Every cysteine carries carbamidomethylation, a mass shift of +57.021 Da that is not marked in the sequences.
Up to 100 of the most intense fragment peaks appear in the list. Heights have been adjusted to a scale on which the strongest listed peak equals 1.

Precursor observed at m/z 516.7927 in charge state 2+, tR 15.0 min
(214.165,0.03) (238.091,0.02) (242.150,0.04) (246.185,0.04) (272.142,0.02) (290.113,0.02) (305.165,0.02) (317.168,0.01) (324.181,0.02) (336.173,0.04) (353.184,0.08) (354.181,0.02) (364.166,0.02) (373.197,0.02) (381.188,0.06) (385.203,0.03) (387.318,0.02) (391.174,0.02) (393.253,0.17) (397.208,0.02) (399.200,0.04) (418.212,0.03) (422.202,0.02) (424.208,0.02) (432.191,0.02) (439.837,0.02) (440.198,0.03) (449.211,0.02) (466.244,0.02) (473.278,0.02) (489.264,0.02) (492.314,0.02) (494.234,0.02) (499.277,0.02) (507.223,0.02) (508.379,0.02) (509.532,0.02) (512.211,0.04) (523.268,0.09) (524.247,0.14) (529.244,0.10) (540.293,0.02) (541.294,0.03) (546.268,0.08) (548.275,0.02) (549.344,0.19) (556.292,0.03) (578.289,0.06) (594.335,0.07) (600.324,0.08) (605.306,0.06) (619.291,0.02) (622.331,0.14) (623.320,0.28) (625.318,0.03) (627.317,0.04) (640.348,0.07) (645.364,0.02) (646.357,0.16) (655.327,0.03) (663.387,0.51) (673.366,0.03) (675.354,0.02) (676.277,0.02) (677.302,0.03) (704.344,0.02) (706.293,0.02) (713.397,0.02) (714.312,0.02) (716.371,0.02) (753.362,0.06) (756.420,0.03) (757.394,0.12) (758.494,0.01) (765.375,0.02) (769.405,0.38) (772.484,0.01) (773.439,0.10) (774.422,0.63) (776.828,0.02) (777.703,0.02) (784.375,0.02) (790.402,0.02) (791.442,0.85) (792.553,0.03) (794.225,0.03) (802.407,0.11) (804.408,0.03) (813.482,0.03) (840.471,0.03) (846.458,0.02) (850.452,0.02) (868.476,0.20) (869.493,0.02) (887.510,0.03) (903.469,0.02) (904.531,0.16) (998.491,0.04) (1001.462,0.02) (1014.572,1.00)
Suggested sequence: QIQNGVFVK
How sure: 90%
Elemental formula: C47H77N13O13
Calculated mass: 1031.5764 Da
Matched intensity: 56%
Annotated peaks: 242.15 = b2; 246.19 = y2; 353.18 = b3-17; 393.25 = y3; 399.20 = QNGV internal; 418.21 = NGVF internal; 466.24 = b4-18; 492.31 = y4; 523.27 = b5-18; 524.25 = b5-17; 549.34 = y5; 622.33 = b6-18; 623.32 = b6-17; 640.35 = b6; 646.36 = y6-17; 663.39 = y6; 769.41 = b7-18; 774.42 = y7-17; 791.44 = y7; 868.48 = b8-18; 887.51 = y8-17; 904.53 = y8

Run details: The sample is from Phytophthora nicotianae. Peptides were generated by digestion with trypsin. Instrument: timsTOF Pro.